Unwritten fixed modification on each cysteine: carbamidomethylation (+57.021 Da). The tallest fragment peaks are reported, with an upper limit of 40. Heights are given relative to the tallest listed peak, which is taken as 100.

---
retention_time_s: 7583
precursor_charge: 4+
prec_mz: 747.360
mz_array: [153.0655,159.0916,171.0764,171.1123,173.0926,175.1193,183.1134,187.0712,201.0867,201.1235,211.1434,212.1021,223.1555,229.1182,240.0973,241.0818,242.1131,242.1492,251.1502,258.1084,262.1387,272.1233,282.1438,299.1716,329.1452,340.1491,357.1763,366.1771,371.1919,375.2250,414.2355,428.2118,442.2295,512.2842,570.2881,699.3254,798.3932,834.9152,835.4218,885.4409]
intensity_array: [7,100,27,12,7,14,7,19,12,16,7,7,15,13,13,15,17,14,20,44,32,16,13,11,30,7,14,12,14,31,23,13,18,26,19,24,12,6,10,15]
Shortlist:
  AAEGIQEVSTACTWNGRPCSLSVHIDK | 90%
Elemental formula: C125H200N38O43S2; Monoisotopic mass: 2985.4073 Da; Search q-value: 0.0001; From protein: Alpha-1-syntrophin (Snta1, Q61234); Location: 401-427
Peak labels: {"159.0916": "immonium W", "171.1123": "int. GI", "173.0926": "int. TA", "183.1134": "int. SL-H2O", "187.0712": "int. EG", "201.0867": "int. AE", "201.1235": "int. SL", "223.1555": "int. HI-CO", "229.1182": "int. EV", "240.0973": "int. QE-H2O", "242.1492": "int. IQ", "251.1502": "int. HI", "258.1084": "int. QE", "262.1387": "y2", "272.1233": "b3", "299.1716": "int. GIQ", "329.1452": "b4", "357.1763": "int. QEV", "366.1771": "int. HID", "371.1919": "int. IQE", "375.2250": "y3", "414.2355": "a5", "428.2118": "int. EGIQ", "442.2295": "b5", "512.2842": "y4", "570.2881": "b6", "699.3254": "b7", "798.3932": "b8", "834.9152": "y14++", "835.4218": "y14++ M+1", "885.4409": "b9"}

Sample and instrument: This one is from Mus musculus. Peptides were generated by digestion with trypsin. Fragmentation by HCD; spectra measured on Q Exactive.